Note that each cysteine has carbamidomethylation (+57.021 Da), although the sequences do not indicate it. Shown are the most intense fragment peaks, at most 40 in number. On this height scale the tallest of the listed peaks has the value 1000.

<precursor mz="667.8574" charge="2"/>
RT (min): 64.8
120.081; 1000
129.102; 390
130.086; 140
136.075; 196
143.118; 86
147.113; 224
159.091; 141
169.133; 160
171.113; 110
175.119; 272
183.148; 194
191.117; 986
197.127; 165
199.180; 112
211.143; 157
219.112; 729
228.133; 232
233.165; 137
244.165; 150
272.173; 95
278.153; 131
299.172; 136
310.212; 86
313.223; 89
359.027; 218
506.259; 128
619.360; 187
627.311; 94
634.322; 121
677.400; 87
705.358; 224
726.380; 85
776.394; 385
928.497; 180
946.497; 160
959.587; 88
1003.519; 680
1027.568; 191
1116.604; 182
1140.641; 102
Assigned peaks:
147.113: y1
278.153: y2
506.259: y4
634.322: y5
705.358: y6
776.394: y7
946.497: y9
1003.519: y10
1116.604: y11
219.112: b2
129.102: y1-H2O
130.086: y1-NH3
928.497: y9-H2O
191.117: a2
143.118: int(IG-CO)
171.113: int(IG)
228.133: int(IGG)
299.172: int(GGLA)
120.081: imm F
Possible peptides: {"AFIGGLAAQEVMK": 0.99}
PTMs: none
Formula: C60H99N15O17S
Calculated monoisotopic mass: 1333.7064 Da
Error: -4.6 ppm
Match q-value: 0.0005
Source protein: Ubiquitin-like modifier-activating enzyme 1 (Uba1, Q02053)
Residues: 399-411
Taxon: Mus musculus
Cleavage: one end was not made by the enzyme
Stretches of unproven order: A1-F2, G5-L6, E10-V11

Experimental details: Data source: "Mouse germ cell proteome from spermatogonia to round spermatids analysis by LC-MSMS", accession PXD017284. Sample from Mus musculus. Recorded for this sample: material: male germ cells; fraction: fraction 5. The digest was prepared with trypsin. Which instrument and fragmentation? Q Exactive HF and HCD.